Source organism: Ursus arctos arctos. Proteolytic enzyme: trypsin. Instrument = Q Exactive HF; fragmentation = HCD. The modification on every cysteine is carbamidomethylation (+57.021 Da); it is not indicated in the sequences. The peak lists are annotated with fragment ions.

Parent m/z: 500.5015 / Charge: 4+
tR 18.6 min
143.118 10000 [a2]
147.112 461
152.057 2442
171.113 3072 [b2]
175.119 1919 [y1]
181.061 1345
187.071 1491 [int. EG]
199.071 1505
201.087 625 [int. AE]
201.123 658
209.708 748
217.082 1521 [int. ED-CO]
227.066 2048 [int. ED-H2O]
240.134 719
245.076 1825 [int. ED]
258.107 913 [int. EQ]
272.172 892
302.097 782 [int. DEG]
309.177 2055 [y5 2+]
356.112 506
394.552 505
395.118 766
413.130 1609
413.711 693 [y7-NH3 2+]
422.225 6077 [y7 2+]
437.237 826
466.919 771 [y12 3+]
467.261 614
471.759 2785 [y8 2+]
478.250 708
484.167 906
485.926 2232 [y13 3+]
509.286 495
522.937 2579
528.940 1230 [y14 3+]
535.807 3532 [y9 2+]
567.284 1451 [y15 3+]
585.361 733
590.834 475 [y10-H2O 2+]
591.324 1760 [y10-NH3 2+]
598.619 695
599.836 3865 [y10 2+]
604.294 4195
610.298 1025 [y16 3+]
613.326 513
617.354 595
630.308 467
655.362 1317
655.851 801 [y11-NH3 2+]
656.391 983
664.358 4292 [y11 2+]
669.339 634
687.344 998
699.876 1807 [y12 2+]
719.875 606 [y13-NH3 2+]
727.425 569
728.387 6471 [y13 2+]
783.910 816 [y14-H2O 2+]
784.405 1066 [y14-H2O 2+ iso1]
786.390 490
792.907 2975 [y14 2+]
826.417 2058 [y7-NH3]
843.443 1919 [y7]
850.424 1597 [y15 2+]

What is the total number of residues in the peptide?
Its length is 18 residues.

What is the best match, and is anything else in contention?
#1 AVEDEGAEQKVPEATNRR | 99%

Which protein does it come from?
Antithrombin-III (SERPINC1, A0A452RZB4, Ursus americanus), residues 63 to 80.

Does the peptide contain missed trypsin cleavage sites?
n = 2; after K10 and R17.